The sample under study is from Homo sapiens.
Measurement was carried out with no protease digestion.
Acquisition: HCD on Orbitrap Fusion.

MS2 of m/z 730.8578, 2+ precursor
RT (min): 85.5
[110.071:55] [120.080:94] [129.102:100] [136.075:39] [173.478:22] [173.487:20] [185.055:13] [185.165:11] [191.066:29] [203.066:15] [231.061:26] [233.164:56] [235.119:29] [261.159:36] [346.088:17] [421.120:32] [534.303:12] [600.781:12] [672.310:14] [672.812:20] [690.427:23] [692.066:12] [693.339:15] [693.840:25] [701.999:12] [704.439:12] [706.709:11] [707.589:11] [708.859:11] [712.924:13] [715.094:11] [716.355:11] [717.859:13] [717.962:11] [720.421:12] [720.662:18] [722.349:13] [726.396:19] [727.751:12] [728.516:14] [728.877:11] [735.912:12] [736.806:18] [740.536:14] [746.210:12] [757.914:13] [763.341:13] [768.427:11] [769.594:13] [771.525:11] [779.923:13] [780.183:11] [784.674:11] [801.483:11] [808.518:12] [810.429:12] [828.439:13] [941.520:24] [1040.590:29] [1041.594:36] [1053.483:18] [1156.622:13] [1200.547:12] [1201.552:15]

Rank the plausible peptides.
FLFPHSVLVDDDG
Match confidence: 99%

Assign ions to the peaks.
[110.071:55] [imm H] [120.080:94] [imm F] [129.102:100] [?] [136.075:39] [?] [173.478:22] [?] [173.487:20] [?] [185.055:13] [?] [185.165:11] [?] [191.066:29] [y2] [203.066:15] [?] [231.061:26] [?] [233.164:56] [a2] [235.119:29] [?] [261.159:36] [b2] [346.088:17] [int DDD] [421.120:32] [y4] [534.303:12] [int PHSVL] [600.781:12] [y11^2+] [672.310:14] [?] [672.812:20] [?] [690.427:23] [?] [692.066:12] [?] [693.339:15] [b12^2+] [693.840:25] [b12^2+ isotope] [701.999:12] [?] [704.439:12] [?] [706.709:11] [?] [707.589:11] [?] [708.859:11] [?] [712.924:13] [?] [715.094:11] [?] [716.355:11] [?] [717.859:13] [?] [717.962:11] [?] [720.421:12] [?] [720.662:18] [?] [722.349:13] [?] [726.396:19] [?] [727.751:12] [?] [728.516:14] [?] [728.877:11] [?] [735.912:12] [?] [736.806:18] [?] [740.536:14] [?] [746.210:12] [?] [757.914:13] [?] [763.341:13] [?] [768.427:11] [?] [769.594:13] [?] [771.525:11] [?] [779.923:13] [?] [780.183:11] [?] [784.674:11] [?] [801.483:11] [?] [808.518:12] [?] [810.429:12] [b7-H2O] [828.439:13] [b7] [941.520:24] [b8] [1040.590:29] [b9] [1041.594:36] [b9 isotope] [1053.483:18] [y10] [1156.622:13] [?] [1200.547:12] [y11] [1201.552:15] [y11 isotope]